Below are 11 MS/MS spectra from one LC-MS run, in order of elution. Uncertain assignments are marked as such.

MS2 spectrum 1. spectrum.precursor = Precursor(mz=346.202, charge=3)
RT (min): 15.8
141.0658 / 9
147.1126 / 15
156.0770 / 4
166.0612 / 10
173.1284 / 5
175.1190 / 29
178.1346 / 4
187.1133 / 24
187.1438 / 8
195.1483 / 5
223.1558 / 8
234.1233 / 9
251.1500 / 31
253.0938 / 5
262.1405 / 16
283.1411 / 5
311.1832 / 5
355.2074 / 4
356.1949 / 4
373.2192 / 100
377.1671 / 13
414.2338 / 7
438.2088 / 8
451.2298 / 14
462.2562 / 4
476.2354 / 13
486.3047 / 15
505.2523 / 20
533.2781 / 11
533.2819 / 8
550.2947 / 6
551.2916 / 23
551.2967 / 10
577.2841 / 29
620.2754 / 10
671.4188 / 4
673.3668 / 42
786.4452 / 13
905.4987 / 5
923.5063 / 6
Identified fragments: y1 at 175.12, y3++ at 187.11, a2 at 223.16, b2 at 251.15, internal HN[Deamidated] at 253.09, y3-H2O at 355.21, y3-NH3 at 356.19, y3 at 373.22, internal N[Deamidated]GKL at 414.23, internal HN[Deamidated]GK at 438.21, y8++ at 462.26, y4 at 486.30, b5-H2O at 533.28, b5 at 551.29, y6 at 671.42, y7 at 786.45, y8-H2O at 905.50, y8 at 923.51
Best hit: LHN[Deamidated]GKLPTR (98%)
Modifications: deamidation on N3
Protein match: Basement membrane-specific heparan sulfate proteoglycan core protein (HSPG2, P98160)
Taxon: Homo sapiens
Neutral mass: 1035.584 Da
Order taken from the database: G4-K5, P7-T8

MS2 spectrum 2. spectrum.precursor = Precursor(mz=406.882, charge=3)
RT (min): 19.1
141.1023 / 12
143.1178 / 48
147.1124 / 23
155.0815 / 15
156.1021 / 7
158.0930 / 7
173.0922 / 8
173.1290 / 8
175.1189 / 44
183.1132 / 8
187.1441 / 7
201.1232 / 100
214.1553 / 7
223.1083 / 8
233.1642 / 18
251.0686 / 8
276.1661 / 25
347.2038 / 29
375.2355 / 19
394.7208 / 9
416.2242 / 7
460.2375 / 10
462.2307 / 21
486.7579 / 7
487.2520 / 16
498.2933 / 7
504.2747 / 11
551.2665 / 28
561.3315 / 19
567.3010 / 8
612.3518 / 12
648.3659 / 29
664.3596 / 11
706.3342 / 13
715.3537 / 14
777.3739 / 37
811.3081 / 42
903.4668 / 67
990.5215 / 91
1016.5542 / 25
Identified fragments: y1-NH3 at 158.09, y1 at 175.12, a2 at 201.12, internal AK[Methyl] at 214.16, y2 at 276.17, y3 at 375.24, y8++ at 460.24, y9-H2O++ at 486.76, y4-NH3 at 487.25, y4 at 504.27, y6 at 706.33, b7 at 715.35, y7 at 777.37, y9 at 990.52
Best hit: DIAK[Methyl]ASDEVTR (85%)
Modifications: methylation on K4
Protein match: Vinculin (VCL, P18206)
Taxon: Homo sapiens
Neutral mass: 1217.624 Da
Order taken from the database: D1-I2, S6-D7

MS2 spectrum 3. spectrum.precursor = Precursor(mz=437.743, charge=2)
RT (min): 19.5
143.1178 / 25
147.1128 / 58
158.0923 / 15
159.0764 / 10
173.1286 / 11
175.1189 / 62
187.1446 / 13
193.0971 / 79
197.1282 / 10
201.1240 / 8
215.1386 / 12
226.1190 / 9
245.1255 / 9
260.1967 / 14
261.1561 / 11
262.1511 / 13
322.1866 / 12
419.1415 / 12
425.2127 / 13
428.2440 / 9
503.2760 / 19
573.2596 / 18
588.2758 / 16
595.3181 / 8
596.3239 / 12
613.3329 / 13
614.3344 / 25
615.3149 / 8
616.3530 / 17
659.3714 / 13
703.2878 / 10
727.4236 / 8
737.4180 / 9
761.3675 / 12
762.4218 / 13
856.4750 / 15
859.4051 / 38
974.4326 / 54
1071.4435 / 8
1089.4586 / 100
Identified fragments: y1 at 147.11, y2-NH3 at 201.12, b2 at 261.16, y5-H2O at 596.32, y5 at 614.33, y6 at 727.42
Best hit: FLEE[Dehydrated]RAK (15%); else FLE[Dehydrated]ERAK (15%)
The fragments leave the site open.
Neutral mass: 873.471 Da

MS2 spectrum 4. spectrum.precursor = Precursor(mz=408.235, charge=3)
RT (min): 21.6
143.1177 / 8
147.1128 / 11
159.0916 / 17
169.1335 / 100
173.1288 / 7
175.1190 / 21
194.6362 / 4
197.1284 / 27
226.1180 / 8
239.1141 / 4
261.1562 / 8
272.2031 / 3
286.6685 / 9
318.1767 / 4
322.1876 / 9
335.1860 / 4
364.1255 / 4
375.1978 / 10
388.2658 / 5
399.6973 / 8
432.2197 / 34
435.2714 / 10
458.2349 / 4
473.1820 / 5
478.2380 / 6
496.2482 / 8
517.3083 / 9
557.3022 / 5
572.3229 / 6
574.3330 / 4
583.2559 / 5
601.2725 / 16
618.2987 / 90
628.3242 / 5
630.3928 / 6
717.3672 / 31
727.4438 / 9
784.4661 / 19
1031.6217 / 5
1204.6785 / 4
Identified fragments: y1 at 175.12, y3++ at 194.64, b2 at 239.11, y3 at 388.27, b5-H2O at 478.24, b5 at 496.25, y4 at 517.31, y5 at 630.39, y6 at 727.44, y7 at 784.47
Best hit: HTSLGPLEAK[Methyl]R (90%)
Modifications: methylation on K10
Protein match: Complement component C8 alpha chain (C8A, P07357)
Taxon: Homo sapiens
Neutral mass: 1221.683 Da
Order taken from the database: H1-T2, S3-L4, A9-K10

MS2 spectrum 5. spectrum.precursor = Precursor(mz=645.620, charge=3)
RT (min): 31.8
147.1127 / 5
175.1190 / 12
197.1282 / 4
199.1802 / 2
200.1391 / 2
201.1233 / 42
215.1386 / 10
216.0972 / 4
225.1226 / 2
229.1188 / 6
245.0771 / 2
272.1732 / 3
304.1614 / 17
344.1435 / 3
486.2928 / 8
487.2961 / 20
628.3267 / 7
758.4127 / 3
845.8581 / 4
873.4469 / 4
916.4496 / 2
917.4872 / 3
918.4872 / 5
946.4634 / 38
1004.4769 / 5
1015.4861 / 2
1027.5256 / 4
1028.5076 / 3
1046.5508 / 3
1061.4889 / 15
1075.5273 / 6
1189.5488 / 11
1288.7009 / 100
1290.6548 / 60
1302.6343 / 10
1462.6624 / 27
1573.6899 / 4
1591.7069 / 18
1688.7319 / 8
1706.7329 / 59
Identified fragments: y1 at 175.12, a2 at 201.12, b2 at 229.12, internal DE at 245.08, b3 at 344.14, y8 at 946.46, y9 at 1061.49, y10 at 1189.55, y11 at 1302.63, y12 at 1462.66, y13-H2O at 1573.69, y13 at 1591.71, y14-H2O at 1688.73, y14 at 1706.73
Best hit: DIDEC[Carbamidomethyl]LQN[Deamidated]GRIC[Carbamidomethyl]NNGR (90%)
Modifications: carbamidomethylation on C5, deamidation on N8 and carbamidomethylation on C12
Protein match: Fibrillin-1 (FBN1, P35555)
Taxon: Homo sapiens
Neutral mass: 1933.838 Da
Order taken from the database: D1-I2, G9-G15

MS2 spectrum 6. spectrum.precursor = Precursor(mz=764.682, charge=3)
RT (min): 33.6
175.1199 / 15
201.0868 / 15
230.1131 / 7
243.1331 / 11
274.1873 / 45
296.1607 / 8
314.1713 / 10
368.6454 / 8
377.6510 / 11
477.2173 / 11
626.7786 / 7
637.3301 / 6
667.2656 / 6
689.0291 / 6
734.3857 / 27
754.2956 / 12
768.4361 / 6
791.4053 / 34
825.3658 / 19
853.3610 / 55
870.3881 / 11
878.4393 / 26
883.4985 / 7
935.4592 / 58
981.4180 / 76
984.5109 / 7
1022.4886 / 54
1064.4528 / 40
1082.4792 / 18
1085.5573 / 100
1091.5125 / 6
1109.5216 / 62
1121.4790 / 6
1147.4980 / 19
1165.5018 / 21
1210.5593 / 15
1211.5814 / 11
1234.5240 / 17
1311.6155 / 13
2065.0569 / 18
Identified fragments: y1 at 175.12, internal QT at 230.11, y2 at 274.19, b6-H2O++ at 368.65, b6++ at 377.65, b11-H2O++ at 626.78, y5 at 637.33, b5 at 667.27, y6 at 734.39, b6 at 754.30, y7 at 791.41, a7 at 825.37, b7 at 853.36, y8 at 878.44, y9 at 935.46, b8 at 981.42, y10 at 1022.49, b9-H2O at 1064.45, b9 at 1082.48, y11-H2O at 1091.51, y11 at 1109.52, b10-H2O at 1165.50, y12 at 1210.56, y13 at 1311.62
Best hit: C[Pyro-carbamidomethyl]ERHTSVQTTSSGSGPFTDVR (70%)
Neutral mass: 2291.024 Da

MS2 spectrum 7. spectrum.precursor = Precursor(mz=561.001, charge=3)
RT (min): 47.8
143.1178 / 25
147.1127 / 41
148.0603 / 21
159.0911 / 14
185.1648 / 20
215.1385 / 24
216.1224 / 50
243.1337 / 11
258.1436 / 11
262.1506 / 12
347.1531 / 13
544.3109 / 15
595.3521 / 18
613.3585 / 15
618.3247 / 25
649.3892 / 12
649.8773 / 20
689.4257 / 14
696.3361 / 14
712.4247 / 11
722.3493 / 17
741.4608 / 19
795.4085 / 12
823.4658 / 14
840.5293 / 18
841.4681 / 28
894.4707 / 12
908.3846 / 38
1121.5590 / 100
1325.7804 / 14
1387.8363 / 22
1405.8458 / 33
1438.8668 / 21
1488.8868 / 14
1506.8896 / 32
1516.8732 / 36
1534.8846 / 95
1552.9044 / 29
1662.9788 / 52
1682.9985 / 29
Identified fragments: none
Best hit: none found
Neutral mass: 1679.981 Da

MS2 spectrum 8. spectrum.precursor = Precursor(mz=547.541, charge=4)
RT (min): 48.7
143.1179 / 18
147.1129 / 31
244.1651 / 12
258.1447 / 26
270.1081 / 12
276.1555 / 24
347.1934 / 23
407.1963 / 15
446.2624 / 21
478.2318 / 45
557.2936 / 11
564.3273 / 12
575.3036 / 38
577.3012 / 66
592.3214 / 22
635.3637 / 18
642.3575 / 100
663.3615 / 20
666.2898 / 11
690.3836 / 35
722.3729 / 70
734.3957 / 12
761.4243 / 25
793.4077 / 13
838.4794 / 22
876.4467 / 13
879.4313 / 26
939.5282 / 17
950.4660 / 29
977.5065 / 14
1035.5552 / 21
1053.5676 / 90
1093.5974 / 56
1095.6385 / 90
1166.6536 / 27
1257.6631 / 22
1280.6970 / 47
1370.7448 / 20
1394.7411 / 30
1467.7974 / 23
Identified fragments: y1 at 147.11, y2-H2O at 258.14, y2 at 276.16, y3 at 347.19, y4 at 446.26, y5-H2O at 557.29, y5 at 575.30, b5 at 642.36, y6 at 722.37, y7 at 793.41, b7 at 838.48, b8 at 939.53, b9-H2O at 1035.56, b9 at 1053.57, b10 at 1166.65, b11 at 1280.70, b12 at 1394.74
Best hit: LRK[Methyl]DDPVTNLNNAFEVAEK (65%); else LR[Methyl]KDDPVTNLNNAFEVAEK (10%); else LRKDD[Methyl]PVTNLNNAFEVAEK (5%); else LRKD[Methyl]DPVTNLNNAFEVAEK (5%)
The fragments leave the site open.
Protein match: Alpha-actinin-4 (ACTN4, O43707)
Taxon: Homo sapiens
Neutral mass: 2186.135 Da

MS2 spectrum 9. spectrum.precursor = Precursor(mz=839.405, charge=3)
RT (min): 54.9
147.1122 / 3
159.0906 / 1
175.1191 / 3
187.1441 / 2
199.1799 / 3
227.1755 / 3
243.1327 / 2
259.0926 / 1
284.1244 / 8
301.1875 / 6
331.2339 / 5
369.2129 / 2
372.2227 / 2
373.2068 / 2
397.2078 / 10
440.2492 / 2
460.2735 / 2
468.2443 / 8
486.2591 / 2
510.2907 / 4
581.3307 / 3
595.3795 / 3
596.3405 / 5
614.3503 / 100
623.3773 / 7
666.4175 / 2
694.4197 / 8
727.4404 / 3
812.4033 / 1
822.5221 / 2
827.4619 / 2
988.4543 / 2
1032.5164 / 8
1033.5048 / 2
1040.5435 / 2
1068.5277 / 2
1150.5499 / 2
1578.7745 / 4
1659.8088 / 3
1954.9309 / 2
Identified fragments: y1 at 147.11, b2 at 259.09, y3 at 301.19, y4 at 372.22, y16-NH3++ at 812.40, y8 at 827.46
Best hit: EEMSQLTGQNSGDVNVEINVAPGK (20%); else LPEEMGLLQ[Deamidated]GSSGDKRAP[Oxidation]GDQGEK (15%); else LPEEM[Oxidation]GLLQGSSGDKRAPGDQGEK as its M+1 isotope (10%)
Neutral mass: 2515.193 Da

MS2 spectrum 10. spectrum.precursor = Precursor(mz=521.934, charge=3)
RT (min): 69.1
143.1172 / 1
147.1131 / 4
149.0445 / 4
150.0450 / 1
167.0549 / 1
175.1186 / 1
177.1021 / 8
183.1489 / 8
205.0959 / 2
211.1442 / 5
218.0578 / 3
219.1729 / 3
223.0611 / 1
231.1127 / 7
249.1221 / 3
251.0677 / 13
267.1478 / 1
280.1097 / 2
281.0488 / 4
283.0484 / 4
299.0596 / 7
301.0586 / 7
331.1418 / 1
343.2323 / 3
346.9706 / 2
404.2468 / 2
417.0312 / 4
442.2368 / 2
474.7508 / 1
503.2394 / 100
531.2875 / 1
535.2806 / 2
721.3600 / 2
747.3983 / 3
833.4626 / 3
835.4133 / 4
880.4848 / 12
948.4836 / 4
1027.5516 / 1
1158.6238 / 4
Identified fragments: y1 at 147.11, a2 at 249.12, y3 at 404.25, y7++ at 474.75, y8++ at 531.29, y4 at 535.28, y5 at 721.36, y6 at 835.41, y7 at 948.48, y9 at 1158.62
Best hit: EFEPLLNWMK[Methyl]DK (30%)
Neutral mass: 1562.780 Da

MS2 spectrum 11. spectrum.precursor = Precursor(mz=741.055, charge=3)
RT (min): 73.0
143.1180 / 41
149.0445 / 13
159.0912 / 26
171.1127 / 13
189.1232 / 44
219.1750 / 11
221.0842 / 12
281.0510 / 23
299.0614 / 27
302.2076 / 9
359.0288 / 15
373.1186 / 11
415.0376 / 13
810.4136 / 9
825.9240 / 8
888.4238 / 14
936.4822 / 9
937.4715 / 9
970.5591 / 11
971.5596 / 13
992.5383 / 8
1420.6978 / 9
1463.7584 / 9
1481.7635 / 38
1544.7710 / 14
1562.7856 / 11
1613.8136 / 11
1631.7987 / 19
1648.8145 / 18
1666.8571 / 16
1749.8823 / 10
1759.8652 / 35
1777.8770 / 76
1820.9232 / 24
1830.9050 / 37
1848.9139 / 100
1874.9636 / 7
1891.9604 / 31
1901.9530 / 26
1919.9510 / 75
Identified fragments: none
Best hit: not identified
Neutral mass: 2220.143 Da

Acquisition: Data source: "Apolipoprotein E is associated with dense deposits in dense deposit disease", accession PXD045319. Origin (species): Homo sapiens. The study compares the glomerular proteome of two forms of C3 glomerulopathy, dense deposit disease and C3 glomerulonephritis, to explain why deposits appear dense only in dense deposit disease. Glomeruli were laser-microdissected from kidney biopsies of patient cases and controls and analysed by label-free LC-MS/MS. Conditions of this sample: material: laser-microdissected glomeruli (FFPE kidney biopsy); clinical group: C3 glomerulonephritis. Cleaved with trypsin.